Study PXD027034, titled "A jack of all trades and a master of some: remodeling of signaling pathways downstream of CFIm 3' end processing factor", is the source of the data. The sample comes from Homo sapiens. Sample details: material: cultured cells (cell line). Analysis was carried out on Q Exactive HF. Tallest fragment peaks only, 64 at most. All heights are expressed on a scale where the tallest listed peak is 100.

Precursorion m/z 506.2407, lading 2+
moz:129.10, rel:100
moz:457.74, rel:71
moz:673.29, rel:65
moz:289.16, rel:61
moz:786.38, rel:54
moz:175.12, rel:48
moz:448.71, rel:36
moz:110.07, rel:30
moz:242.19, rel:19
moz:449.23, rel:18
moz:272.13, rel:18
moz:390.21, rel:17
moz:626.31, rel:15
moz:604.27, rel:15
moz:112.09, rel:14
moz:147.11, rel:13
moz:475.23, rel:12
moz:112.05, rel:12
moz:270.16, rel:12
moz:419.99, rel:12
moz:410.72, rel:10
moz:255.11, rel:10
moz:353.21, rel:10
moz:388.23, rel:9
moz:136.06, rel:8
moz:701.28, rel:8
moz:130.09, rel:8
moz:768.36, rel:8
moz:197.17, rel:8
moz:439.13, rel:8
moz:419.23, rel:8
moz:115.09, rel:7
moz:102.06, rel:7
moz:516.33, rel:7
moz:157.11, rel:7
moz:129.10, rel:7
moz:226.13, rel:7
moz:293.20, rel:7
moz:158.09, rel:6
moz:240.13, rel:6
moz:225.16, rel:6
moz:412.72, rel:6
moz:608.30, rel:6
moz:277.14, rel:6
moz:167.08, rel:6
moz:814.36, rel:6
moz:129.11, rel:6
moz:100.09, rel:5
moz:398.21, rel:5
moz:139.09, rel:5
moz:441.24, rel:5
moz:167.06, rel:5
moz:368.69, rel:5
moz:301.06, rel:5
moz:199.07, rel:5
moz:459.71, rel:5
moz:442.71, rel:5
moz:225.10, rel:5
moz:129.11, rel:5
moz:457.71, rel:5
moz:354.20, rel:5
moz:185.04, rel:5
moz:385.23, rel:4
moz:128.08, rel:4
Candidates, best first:
- KS(ph)RGDVNR (99%)
PTMs: phosphorylation on S2 | Elemental formula: C36H67N16O16P | Monoisotopic mass: 1010.4659 Da | Bonds covered: 4 of 7
Assignments: [(175.12, "y1"), (289.16, "y2"), (388.23, "y3"), (255.11, "b4(2+)"), (157.11, "y1-H2O"), (158.09, "y1-NH3"), (272.13, "y2-NH3"), (112.09, "imm. R-NH3"), (129.11, "imm. R")]